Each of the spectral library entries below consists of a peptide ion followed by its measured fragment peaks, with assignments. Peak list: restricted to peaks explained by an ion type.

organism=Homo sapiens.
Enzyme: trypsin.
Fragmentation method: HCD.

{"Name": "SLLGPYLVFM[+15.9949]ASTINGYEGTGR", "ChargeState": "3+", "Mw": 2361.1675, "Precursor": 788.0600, "mz_values": [102.055, 120.081, 127.087, 136.076, 143.118, 155.082, 158.093, 171.112, 173.128, 175.119, 183.114, 187.144, 197.128, 201.123, 215.138, 219.080, 228.134, 233.128, 261.124, 295.111, 318.146, 374.207, 390.209, 431.229, 519.253, 613.336, 682.314, 726.417, 739.335, 836.346, 853.380, 966.468, 1067.512, 1154.534, 1225.581], "intensity_values": [13, 95, 13, 62, 11, 21, 10, 10, 100, 39, 10, 22, 10, 70, 12, 9, 9, 19, 20, 15, 21, 14, 41, 14, 21, 10, 13, 14, 39, 17, 76, 25, 17, 11, 15], "annotation": ["E immonium", "F immonium", "int GP-CO", "Y immonium", "int LG-CO", "int GP", "y1-NH3", "int LG", "a2", "y1", "b2-H2O", "int TI-CO", "int TI-H2O", "b2", "int TI", "int M[+15.9949]A", "int IN", "int PY-CO", "int PY", "int FM[+15.9949]", "int GPY", "int PYL", "y4", "int LGPY", "y5", "b6-H2O", "y6", "b7-H2O", "y7", "y8-NH3", "y8", "y9", "y10", "y11", "y12"]}
Confidence in the match: 0.99

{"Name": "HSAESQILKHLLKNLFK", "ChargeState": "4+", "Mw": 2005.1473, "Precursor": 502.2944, "mz_values": [101.071, 102.055, 110.072, 120.081, 129.102, 130.086, 131.081, 147.112, 159.076, 200.140, 216.098, 223.156, 225.098, 228.133, 242.186, 251.149, 278.122, 294.181, 296.137, 425.176, 494.197, 506.822, 521.310, 622.252, 640.267, 649.401, 762.486, 875.578, 1012.627], "intensity_values": [14, 6, 100, 72, 95, 28, 7, 33, 5, 6, 6, 4, 30, 5, 5, 13, 4, 14, 6, 22, 12, 5, 8, 6, 14, 13, 7, 6, 14], "annotation": ["Q immonium", "E immonium", "H immonium", "F immonium", "y1-H2O", "y1-NH3", "int SA-CO", "y1", "int SA", "int NL-CO", "int SQ", "int HL-CO", "b2", "int NL", "int LK", "int HL", "b3-H2O", "y2", "b3", "b4", "b5-H2O", "y8++", "y4", "b6-H2O", "b6", "y5", "y6", "y7", "y8"]}
Confidence in the match: 0.99

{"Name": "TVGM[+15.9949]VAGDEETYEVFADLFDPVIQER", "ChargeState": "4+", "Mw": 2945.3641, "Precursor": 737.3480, "mz_values": [120.081, 136.076, 169.133, 173.129, 175.119, 191.118, 197.129, 201.124, 205.064, 213.087, 219.114, 219.150, 229.119, 237.124, 247.145, 258.145, 263.103, 265.120, 293.114, 300.156, 312.154, 334.140, 371.216, 376.186, 394.159, 405.181, 428.732, 432.221, 447.225, 491.213, 504.249, 528.283, 545.305, 575.286, 644.375, 724.400, 741.425, 747.331, 856.452, 876.381, 987.414, 1003.521, 1005.409, 1088.456, 1116.600, 1231.635, 1269.529, 1302.673, 1380.572, 1398.587], "intensity_values": [32, 24, 8, 8, 7, 2, 5, 10, 4, 2, 5, 4, 5, 5, 5, 2, 6, 3, 11, 2, 4, 20, 34, 6, 2, 5, 4, 14, 4, 2, 6, 2, 34, 4, 13, 2, 100, 4, 30, 5, 4, 20, 4, 13, 5, 6, 4, 4, 2, 4], "annotation": ["F immonium", "Y immonium", "int PV-CO", "a2", "y1", "int FA-CO", "int PV", "b2", "int GM[+15.9949]", "int DP", "int FA", "int VF-CO", "int EV", "int TY-CO", "int VF", "b3", "int FD", "int TY", "int YE", "int ADL", "int DPV", "int FAD", "y6++", "int EVF", "int ETY", "b4", "y7++", "y3", "int EVFA", "int DLFD", "b5", "y4-NH3", "y4", "b6", "y5", "y6-NH3", "y6", "b8", "y7", "b9", "b10-H2O", "y8", "b10", "b11-H2O", "y9", "y10", "b12", "y11", "b13-H2O", "b13"]}
Confidence in the match: 0.99

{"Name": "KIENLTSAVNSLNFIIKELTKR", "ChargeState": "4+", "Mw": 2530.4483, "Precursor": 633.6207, "mz_values": [120.081, 175.120, 315.166, 341.201, 375.201, 384.717, 468.244, 485.271, 517.345, 574.365, 598.355, 631.385, 646.389, 687.923, 731.445, 768.424, 774.484, 779.954, 786.433, 788.464, 837.998, 857.475, 887.569, 1000.656, 1147.719, 1261.763], "intensity_values": [60, 69, 32, 22, 29, 22, 37, 39, 30, 22, 43, 30, 53, 28, 46, 38, 68, 33, 33, 85, 21, 60, 100, 51, 32, 31], "annotation": ["F immonium", "y1", "int NSL", "b6-H2O++", "int LNF", "b7-H2O++", "b4-NH3", "b4", "y4", "y9++", "b5", "y10++", "y5", "y11++", "y12++", "b7-H2O", "y6", "y13-NH3++", "b7", "y13++", "y14++", "b8", "y7", "y8", "y9", "y10"]}
Confidence in the match: 0.99